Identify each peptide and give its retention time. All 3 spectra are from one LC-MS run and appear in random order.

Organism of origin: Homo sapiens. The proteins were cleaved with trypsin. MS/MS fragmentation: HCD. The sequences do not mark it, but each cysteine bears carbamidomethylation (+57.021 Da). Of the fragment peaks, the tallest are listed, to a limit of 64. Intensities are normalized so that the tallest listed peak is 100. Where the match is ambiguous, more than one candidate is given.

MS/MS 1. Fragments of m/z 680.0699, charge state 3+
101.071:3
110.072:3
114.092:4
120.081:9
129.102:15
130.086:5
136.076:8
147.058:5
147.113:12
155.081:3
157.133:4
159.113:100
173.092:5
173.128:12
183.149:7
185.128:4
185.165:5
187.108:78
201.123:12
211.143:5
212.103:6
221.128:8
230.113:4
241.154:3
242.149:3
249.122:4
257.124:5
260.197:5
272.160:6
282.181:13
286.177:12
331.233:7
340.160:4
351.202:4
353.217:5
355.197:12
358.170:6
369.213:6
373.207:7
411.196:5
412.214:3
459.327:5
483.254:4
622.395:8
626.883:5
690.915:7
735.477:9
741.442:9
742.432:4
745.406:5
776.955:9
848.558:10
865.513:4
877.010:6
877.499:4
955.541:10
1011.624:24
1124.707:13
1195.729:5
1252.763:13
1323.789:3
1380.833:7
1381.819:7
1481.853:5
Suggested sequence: SVVSLATGAGAIYLLYKAIK, probability 99%
Fragment ions: 129.102 is y1-H2O, 130.086 is y1-NH3, 136.076 is imm. Y, 147.113 is y1, 155.081 is internal AT-H2O, 157.133 is internal LA-CO, 159.113 is a2, 173.092 is internal AT, 173.128 is internal SL-CO, 185.128 is internal LA, 187.108 is b2, 201.123 is internal SL, 212.103 is internal ATG-H2O, 230.113 is internal ATG, 242.149 is internal GAI, 257.124 is internal GAGA, 260.197 is y2, 272.160 is internal SLA, 286.177 is b3, 331.233 is y3, 355.197 is b4-H2O, 373.207 is b4, 459.327 is y4, 622.395 is y5, 626.883 is y11²⁺, 690.915 is y13²⁺, 735.477 is y6, 741.442 is y14²⁺, 776.955 is y15²⁺, 848.558 is y7, 877.010 is y17²⁺, 1011.624 is y8, 1124.707 is y9, 1195.729 is y10, 1252.763 is y11, 1323.789 is y12, 1380.833 is y13, 1481.853 is y14
Recorded at 77.1 min

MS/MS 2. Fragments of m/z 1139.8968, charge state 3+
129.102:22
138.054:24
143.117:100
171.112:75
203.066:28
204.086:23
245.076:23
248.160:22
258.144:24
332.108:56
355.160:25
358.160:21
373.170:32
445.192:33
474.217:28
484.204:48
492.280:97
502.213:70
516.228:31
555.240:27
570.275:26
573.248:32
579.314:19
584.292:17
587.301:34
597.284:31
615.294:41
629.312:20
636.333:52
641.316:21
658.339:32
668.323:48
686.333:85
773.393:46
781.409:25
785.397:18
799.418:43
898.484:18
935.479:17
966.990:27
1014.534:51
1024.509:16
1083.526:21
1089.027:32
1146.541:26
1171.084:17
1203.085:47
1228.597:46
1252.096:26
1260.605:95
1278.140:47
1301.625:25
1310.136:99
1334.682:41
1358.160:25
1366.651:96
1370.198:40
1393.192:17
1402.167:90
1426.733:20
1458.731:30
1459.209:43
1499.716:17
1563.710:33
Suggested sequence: GLSDELALVDLDEDKLKGETM(ox)DLQHGSPFTK, probability 99%
Fragment ions: 129.102 is y1-H2O, 143.117 is a2, 171.112 is b2, 203.066 is internal SD, 245.076 is internal DE, 248.160 is y2, 258.144 is b3, 332.108 is internal SDE, 355.160 is b4-H2O, 358.160 is internal DEL, 373.170 is b4, 445.192 is internal LSDE, 474.217 is a5, 484.204 is b5-H2O, 492.280 is y4, 502.213 is b5, 579.314 is y5, 587.301 is a6, 597.284 is b6-H2O, 615.294 is b6, 636.333 is y6, 658.339 is a7, 668.323 is b7-H2O, 686.333 is b7, 773.393 is y7, 781.409 is b8-H2O, 799.418 is b8, 898.484 is b9, 966.990 is y17²⁺, 1014.534 is y9, 1024.509 is y18²⁺, 1089.027 is y19²⁺, 1146.541 is y20²⁺, 1171.084 is y21-CH4SO²⁺, 1203.085 is y21²⁺, 1228.597 is y22-CH4SO²⁺, 1260.605 is y22²⁺, 1301.625 is y23-NH3²⁺, 1310.136 is y23²⁺, 1358.160 is y24-NH3²⁺, 1393.192 is y25-H2O²⁺, 1426.733 is y26-CH4SO²⁺, 1458.731 is y26²⁺, 1499.716 is y14-CH4SO, 1563.710 is y14
Recorded at 67.0 min

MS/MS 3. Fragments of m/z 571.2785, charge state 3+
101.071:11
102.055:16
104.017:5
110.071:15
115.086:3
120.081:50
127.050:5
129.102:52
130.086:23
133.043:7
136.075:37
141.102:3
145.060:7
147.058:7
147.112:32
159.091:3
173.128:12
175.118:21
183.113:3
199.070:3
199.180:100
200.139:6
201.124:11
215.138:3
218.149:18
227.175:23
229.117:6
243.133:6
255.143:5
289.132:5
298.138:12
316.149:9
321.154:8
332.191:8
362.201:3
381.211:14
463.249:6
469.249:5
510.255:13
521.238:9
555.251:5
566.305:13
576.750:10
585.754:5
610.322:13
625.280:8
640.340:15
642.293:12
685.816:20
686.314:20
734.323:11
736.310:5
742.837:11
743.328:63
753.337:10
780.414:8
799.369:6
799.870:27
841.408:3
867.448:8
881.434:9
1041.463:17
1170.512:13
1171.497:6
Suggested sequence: LLN(deam)SLECKQDEYAK, probability 99%
Fragment ions: 101.071 is imm. Q, 102.055 is imm. E, 129.102 is y1-H2O, 130.086 is y1-NH3, 133.043 is imm. C(cam), 136.075 is imm. Y, 147.112 is y1, 199.180 is a2, 200.139 is y2-H2O, 201.124 is y2-NH3, 215.138 is internal LE-CO, 218.149 is y2, 227.175 is b2, 229.117 is internal LN(deam), 243.133 is internal LE, 289.132 is internal CK, 298.138 is internal LN(deam)S-H2O, 316.149 is internal LN(deam)S, 381.211 is y3, 510.255 is y4, 521.238 is y8²⁺, 576.750 is y9-H2O²⁺, 585.754 is y9²⁺, 625.280 is y5, 642.293 is y10²⁺, 685.816 is y11²⁺, 686.314 is y11²⁺ M+1, 734.323 is y12-H2O²⁺, 736.310 is y6-NH3, 743.328 is y12²⁺, 753.337 is y6, 799.870 is y13²⁺, 881.434 is y7, 1041.463 is y8, 1170.512 is y9
Recorded at 37.6 min